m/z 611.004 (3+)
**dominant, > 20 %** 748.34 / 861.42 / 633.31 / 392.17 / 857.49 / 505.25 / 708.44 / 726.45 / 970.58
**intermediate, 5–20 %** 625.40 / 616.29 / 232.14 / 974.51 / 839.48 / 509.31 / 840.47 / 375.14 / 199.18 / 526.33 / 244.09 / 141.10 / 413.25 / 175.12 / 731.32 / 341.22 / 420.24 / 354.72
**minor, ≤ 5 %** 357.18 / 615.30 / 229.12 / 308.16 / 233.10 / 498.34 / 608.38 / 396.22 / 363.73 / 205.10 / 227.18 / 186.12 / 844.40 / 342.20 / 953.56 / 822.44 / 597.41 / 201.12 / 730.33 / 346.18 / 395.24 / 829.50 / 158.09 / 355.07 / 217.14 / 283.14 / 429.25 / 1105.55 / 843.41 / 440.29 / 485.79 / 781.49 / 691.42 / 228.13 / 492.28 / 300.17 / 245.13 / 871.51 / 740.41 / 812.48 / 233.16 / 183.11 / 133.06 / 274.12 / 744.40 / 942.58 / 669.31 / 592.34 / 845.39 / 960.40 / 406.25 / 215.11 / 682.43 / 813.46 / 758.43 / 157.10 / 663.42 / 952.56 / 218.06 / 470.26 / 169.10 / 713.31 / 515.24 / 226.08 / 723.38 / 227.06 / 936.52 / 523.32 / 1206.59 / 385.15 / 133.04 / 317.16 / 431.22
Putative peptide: (+57.02)-KNLLVTMLIDQLC(+57.02)GR - likely, 75%; else K(+57.02)NLLVTMLIDQLC(+57.02)GR - long shot, 15%
The fragments leave the site open.
Source protein: Acetyl-CoA carboxylase 1 (ACACA, Q13085)
Residues: 1037-1051
Fragment annotation (first sequence): 133.04 (immonium C(cam)) | 158.09 (y1-NH3) | 175.12 (y1) | 183.11 (int(VT-H2O)) | 186.12 (b1) | 199.18 (int(LL-CO)) | 201.12 (int(VT)) | 205.10 (int(TM-CO)) | 215.11 (y2-NH3) | 217.14 (int(ML-CO)) | 218.06 (int(C(+57.02)G)) | 227.18 (int(LL)) | 228.13 (int(NL)) | 229.12 (int(ID)) | 232.14 (y2) | 233.10 (int(TM)) | 244.09 (int(DQ)) | 245.13 (int(ML)) | 274.12 (int(LC(+57.02))) | 283.14 (b2-NH3) | 300.17 (b2) | 317.16 (y5^2+) | 341.22 (int(NLL)) | 342.20 (int(LID)) | 346.18 (int(TML)) | 354.72 (b6-H2O^2+) | 357.18 (int(IDQ)) | 363.73 (b6^2+) | 375.14 (y3-NH3) | 392.17 (y3) | 395.24 (b3-H2O) | 396.22 (b3-NH3) | 413.25 (b3) | 420.24 (b7-H2O^2+) | 429.25 (b7^2+) | 431.22 (y7^2+) | 440.29 (int(NLLV)) | 470.26 (int(LIDQ)) | 485.79 (b8^2+) | 498.34 (a4) | 505.25 (y4) | 509.31 (b4-NH3) | 526.33 (b4) | 597.41 (a5) | 608.38 (b5-NH3) | 616.29 (y5-NH3) | 625.40 (b5) | 633.31 (y5) | 708.44 (b6-H2O) | 726.45 (b6) | 730.33 (y6-H2O) | 731.32 (y6-NH3) | 748.34 (y6) | 829.50 (a7) | 839.48 (b7-H2O) | 840.47 (b7-NH3) | 843.41 (y7-H2O) | 844.40 (y7-NH3) | 857.49 (b7) | 861.42 (y7) | 942.58 (a8) | 952.56 (b8-H2O) | 953.56 (b8-NH3) | 970.58 (b8) | 974.51 (y8) | 1105.55 (y9) | 1206.59 (y10)

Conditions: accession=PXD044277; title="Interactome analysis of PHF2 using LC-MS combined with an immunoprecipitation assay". The material is from Homo sapiens. Peptides were generated by digestion with trypsin. Acquisition: HCD on Q Exactive.